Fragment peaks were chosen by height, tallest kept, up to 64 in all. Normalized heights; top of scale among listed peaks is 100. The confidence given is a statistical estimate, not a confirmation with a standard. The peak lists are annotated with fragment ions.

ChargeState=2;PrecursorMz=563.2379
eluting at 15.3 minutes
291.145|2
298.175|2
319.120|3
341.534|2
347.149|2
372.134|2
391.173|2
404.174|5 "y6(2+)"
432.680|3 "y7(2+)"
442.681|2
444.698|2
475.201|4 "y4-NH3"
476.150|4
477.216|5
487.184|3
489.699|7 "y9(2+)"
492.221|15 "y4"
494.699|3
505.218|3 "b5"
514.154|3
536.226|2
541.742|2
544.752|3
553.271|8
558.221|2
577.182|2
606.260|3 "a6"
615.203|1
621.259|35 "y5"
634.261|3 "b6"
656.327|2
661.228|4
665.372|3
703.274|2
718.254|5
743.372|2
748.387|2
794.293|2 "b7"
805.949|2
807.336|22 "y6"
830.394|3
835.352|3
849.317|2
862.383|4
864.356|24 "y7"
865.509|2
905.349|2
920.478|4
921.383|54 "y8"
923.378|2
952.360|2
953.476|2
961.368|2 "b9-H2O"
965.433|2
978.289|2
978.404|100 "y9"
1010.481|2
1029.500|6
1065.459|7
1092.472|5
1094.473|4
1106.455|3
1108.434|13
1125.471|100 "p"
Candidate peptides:
  FGGGWEC(+57.02)ANK | 0.99
Formula: C49H68N14O15S | Calculated monoisotopic mass: 1124.4709 Da | Mass error: -8.6 ppm | Source protein: CFEM domain-containing protein (PDIGIT_LOCUS13822, A0A9W4XR70) | Protein's organism: Periconia digitata

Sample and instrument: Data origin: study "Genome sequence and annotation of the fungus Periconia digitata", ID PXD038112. Organism of origin: Periconia digitata. Recorded for this sample: strain: Y3 (CNCM I-4278); material: mycelium. The protease used was trypsin. Acquisition was done on timsTOF Pro.